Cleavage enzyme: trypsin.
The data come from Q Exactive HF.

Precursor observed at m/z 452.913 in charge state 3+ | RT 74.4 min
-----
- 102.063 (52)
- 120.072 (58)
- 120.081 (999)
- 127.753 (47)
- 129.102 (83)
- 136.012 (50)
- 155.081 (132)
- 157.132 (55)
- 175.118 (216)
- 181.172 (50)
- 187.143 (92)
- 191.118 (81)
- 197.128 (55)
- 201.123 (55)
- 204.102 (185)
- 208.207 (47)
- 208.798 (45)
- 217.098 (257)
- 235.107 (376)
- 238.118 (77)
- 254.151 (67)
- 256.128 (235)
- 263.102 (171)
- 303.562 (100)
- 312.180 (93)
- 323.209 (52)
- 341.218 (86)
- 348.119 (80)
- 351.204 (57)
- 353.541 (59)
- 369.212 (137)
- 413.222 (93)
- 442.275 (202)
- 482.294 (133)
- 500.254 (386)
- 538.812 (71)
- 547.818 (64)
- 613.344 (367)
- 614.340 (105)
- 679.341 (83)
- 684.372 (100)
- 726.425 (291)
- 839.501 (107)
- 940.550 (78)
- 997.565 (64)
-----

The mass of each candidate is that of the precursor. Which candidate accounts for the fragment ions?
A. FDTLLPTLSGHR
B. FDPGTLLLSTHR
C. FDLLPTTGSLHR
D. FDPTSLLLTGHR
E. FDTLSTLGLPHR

Choice B (FDPGTLLLSTHR). Tally of matched b and y ions: 4 for A, 11 for B, 4 for C, 5 for D and 4 for E.

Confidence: secure
Explained peaks:
  120.081 imm(F)
  155.081 PG internal
  175.118 y1
  201.123 LS internal
  235.107 a2
  238.118 PGT-18 internal
  256.128 PGT internal
  263.102 b2
  312.180 y2
  369.212 PGTL internal
  413.222 y3
  482.294 PGTLL internal
  500.254 y4
  538.812 y10-18^2
  547.818 y10^2
  613.344 y5
  726.425 y6
  839.501 y7
  940.550 y8
  997.565 y9